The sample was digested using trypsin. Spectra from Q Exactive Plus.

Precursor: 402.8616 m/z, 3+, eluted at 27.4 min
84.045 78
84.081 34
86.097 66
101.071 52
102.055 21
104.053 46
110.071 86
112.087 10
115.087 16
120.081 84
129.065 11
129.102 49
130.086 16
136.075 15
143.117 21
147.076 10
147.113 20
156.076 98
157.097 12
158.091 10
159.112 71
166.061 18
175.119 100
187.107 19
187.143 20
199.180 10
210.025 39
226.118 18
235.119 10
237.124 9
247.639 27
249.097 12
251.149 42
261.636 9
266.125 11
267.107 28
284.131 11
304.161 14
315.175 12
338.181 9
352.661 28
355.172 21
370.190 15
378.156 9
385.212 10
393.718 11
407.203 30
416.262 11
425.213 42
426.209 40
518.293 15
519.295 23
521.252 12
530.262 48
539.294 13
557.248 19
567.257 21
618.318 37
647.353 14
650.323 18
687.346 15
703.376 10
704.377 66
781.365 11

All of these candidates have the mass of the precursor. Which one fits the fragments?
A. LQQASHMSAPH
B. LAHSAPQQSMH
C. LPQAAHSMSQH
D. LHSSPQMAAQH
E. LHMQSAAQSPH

It's D: LHSSPQMAAQH. Matched b and y ion counts: 1 for A, 1 for B, 2 for C, 11 for D and 2 for E.

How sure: high, 99%
Interpreted peaks: Imm-Q-17 = 84.045, Imm-L/I = 86.097, Imm-Q = 101.071, Imm-M = 104.053, Imm-H = 110.071, y1 = 156.076, b2 = 251.149, b5(2+) = 261.636, y2-18 = 266.125, y2-17 = 267.107, y2 = 284.131, b3 = 338.181, y3 = 355.172, b4-18 = 407.203, b4 = 425.213, y4 = 426.209, y5 = 557.248, b6 = 650.323, b7 = 781.365